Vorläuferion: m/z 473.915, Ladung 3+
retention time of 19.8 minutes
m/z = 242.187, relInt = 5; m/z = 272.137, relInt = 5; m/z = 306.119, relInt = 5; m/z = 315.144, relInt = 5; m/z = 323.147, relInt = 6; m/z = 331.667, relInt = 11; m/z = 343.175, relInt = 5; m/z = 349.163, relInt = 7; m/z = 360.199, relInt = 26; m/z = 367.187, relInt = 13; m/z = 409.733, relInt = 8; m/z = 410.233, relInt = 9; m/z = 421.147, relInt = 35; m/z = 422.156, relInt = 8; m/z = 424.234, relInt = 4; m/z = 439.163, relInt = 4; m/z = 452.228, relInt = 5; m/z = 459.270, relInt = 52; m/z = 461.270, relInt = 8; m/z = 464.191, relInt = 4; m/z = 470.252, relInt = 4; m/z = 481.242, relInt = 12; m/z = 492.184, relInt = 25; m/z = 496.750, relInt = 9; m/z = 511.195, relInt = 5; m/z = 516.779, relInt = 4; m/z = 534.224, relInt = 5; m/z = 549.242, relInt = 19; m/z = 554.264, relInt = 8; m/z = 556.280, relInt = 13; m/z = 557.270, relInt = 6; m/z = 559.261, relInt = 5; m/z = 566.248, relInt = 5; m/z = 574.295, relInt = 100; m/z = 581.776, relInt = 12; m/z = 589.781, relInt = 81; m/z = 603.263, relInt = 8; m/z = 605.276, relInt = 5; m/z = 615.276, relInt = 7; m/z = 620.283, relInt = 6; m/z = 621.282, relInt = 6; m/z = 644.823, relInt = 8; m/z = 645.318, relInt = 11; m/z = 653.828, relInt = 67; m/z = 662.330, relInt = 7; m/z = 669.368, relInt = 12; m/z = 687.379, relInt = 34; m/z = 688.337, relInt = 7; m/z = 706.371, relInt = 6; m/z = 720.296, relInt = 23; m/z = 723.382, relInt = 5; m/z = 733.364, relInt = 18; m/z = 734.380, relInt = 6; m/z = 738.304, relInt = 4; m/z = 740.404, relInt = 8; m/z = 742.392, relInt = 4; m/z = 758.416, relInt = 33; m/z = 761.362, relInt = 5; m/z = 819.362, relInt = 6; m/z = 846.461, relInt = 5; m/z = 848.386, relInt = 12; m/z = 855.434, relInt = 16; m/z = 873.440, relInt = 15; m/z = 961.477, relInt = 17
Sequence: LKADHD[Dehydrated]ALDVANR
Certainty: 80%
Not ruled out: LKAD[Dehydrated]HDALDVANR [10%]
These differ only in where the modification sits.
Precursor neutral mass: 1418.723 Da
Peak identities for the first candidate:
242.187,b_2
272.137,y_2-NH3
306.119,internal HD[Dehydrated]A
331.667,b_6++
343.175,y_3-NH3
360.199,y_3
367.187,b_7++
421.147,internal ADHD[Dehydrated]
452.228,internal KADH
459.270,y_4
481.242,b_9++
496.750,y_9++
554.264,y_10++
556.280,y_5-H2O
557.270,y_5-NH3
574.295,y_5
589.781,y_11++
644.823,y_12-H2O++
645.318,y_12-NH3++
653.828,y_12++
662.330,b_6
669.368,y_6-H2O
687.379,y_6
733.364,b_7
740.404,y_7-H2O
758.416,y_7
855.434,y_8
961.477,b_9

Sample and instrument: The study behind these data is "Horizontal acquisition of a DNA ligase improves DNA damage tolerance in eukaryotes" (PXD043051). The sample comes from Adineta vaga. Recorded for this sample: material: whole animal soluble protein extract. Proteins were subjected to digestion with trypsin. The data come from timsTOF Pro.